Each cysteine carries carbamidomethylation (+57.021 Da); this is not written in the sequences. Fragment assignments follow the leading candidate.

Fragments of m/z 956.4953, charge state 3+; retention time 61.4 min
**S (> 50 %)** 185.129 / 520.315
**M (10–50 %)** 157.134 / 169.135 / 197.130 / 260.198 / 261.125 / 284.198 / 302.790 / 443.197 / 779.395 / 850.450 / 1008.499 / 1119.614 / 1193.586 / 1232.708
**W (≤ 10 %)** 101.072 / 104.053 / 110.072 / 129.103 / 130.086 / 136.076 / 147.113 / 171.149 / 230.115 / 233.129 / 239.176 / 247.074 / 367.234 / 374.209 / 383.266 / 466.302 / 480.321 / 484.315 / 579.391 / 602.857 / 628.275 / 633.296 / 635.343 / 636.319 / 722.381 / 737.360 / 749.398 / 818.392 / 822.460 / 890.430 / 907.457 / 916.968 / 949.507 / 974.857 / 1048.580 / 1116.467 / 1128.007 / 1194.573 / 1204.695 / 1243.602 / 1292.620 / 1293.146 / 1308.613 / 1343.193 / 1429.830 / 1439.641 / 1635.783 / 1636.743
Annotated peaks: 147.11 -> y1 +K, 260.20 -> y2 +I, 520.32 -> y4 +PY, 635.34 -> y5 +D, 722.38 -> y6 +S, 779.40 -> y7 +G, 907.46 -> y8 +Q, 1008.50 -> y9 +T, 1193.59 -> y11 +GQ, 1308.61 -> y12 +D, 1439.64 -> y13 +M, 1635.78 -> y15 +PV, 818.39 -> y15++, 185.13 -> b2 +AL, 284.20 -> b3 +V, 383.27 -> b4 +V, 484.32 -> b5 +T, 1119.61 -> b11, 1232.71 -> b12 +L, 129.10 -> y1-H2O, 130.09 -> y1-NH3, 890.43 -> y8-NH3, 466.30 -> b5-H2O, 579.39 -> b6-H2O, 157.13 -> a2, 169.14 -> int. PV-CO, 197.13 -> int. PV, 230.12 -> int. QT, 233.13 -> int. PY-CO, 247.07 -> int. MD, 261.13 -> int. PY, 367.23 -> int. GLPV, 374.21 -> int. PYI, 443.20 -> int. PVMD, 628.28 -> int. PVMDGQ, 101.07 -> imm(Q), 104.05 -> imm(M), 110.07 -> imm(H), 136.08 -> imm(Y)
Call: ALVVTIQEAHGLPVMDGQTQGSDPYIK
Confidence: high, 99%
Other contenders: -
Calculated mass: 2866.4535 Da
Share of listed intensity explained: 79%
Protein match: Synaptotagmin-11 (Syt11, O08835)
Measured neutral mass: 2866.464 Da
Order taken from the database: A1-L2, I6-G11, P13-V14, G17-Q18, P24-Y25

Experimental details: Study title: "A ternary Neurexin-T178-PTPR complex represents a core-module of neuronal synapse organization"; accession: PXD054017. The study covers Mus musculus and Rattus norvegicus. Proteins were digested with trypsin. Fragmentation technique: HCD.